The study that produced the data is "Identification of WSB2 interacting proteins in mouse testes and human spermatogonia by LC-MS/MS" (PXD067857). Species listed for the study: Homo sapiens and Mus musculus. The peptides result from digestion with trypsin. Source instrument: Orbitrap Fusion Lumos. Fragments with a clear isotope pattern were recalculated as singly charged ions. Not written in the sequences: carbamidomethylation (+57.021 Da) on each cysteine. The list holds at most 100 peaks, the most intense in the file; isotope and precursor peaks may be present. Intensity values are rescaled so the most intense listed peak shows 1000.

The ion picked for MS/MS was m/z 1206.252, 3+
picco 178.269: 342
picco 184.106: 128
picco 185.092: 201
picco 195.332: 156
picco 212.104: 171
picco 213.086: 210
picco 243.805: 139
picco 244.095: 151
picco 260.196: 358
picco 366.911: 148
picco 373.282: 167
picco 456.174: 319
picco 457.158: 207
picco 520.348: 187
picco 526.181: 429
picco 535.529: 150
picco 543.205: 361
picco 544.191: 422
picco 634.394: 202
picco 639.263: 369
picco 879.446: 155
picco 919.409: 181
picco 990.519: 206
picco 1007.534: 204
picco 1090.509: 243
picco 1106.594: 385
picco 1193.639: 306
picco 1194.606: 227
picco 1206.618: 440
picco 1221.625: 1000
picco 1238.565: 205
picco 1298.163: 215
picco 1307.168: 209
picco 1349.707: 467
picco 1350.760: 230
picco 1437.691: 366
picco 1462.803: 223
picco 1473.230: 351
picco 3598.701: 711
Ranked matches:
1. QTEDSLANEQDHLASKEEELKDVQNMNFLLK (confidence 0.90)
Monoisotopic mass: 3615.7363 Da | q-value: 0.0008 | From protein: Kinectin (Ktn1, Q61595) | Neutral mass: 3615.734 Da | Order not shown by the fragments: Q1-D11, H12-E19, Q24-M26, L30-K31
Fragment ions: b2-18 at 212.104, b2-17 at 213.086, y2 at 260.196, y3 at 373.282, b4-18 at 456.174, b4-17 at 457.158, y4 at 520.348, b5-18 at 543.205, b5-17 at 544.191, y5 at 634.394, y8-17 at 990.519, y8 at 1007.534, y9 at 1106.594, y20^2+ at 1193.639, y10 at 1221.625, y11 at 1349.707, y12 at 1462.803